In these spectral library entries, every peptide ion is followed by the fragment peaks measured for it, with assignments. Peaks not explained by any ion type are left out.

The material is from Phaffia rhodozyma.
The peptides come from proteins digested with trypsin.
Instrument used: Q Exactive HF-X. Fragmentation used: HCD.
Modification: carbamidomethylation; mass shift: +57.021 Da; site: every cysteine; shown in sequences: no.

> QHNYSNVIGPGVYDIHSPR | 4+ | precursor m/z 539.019
(110.072 32)(H immonium) (136.076 54)(Y immonium) (175.119 41)(y1)
(212.103 37)(internal GPG) (249.098 22)(b2-NH3) (254.149 27)(internal PGV)
(272.174 27)(y2) (311.171 27)(internal GPGV) (359.203 52)(y3)
(380.865 30)(y10+++) (444.222 29)(y7++) (496.261 48)(y4)
(522.267 43)(y9++) (570.794 78)(y10++) (599.303 96)(y11++)
(609.346 47)(y5) (724.374 46)(y6) (726.294 37)(b6-H2O)
(727.282 35)(b6-NH3) (744.306 57)(b6) (826.347 37)(b7-NH3)
(843.373 45)(b7) (887.437 100)(y7) (1043.524 36)(y9)
Conf.: 99%